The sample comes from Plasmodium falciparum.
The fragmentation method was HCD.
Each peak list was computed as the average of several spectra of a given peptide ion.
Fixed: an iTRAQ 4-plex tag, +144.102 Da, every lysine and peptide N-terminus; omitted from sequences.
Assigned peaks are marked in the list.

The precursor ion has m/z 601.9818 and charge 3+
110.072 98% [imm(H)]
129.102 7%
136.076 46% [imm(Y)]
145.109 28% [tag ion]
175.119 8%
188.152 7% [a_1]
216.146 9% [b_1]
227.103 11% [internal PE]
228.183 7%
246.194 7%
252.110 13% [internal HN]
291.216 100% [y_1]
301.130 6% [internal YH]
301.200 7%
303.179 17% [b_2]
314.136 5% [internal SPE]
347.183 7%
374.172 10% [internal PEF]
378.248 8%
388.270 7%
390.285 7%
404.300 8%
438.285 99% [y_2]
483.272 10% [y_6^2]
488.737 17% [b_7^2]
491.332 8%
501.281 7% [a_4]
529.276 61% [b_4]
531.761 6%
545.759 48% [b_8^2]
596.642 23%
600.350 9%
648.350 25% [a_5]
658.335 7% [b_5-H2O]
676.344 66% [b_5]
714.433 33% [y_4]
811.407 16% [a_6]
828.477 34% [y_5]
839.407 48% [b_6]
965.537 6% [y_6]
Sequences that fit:
1. ASPEFYHNLYFK	0.99
Modifications: only the fixed ones
Formula: C82[13C]6H122N18[15N]2O21
Calculated monoisotopic mass: 1802.9235 Da
Bond coverage: 9 of 11
Source protein: Serine-repeat antigen protein 5 (SERA5, Q9TY95)
Location: 844-855
Residues the ladder does not order: P3-E4, L9-Y10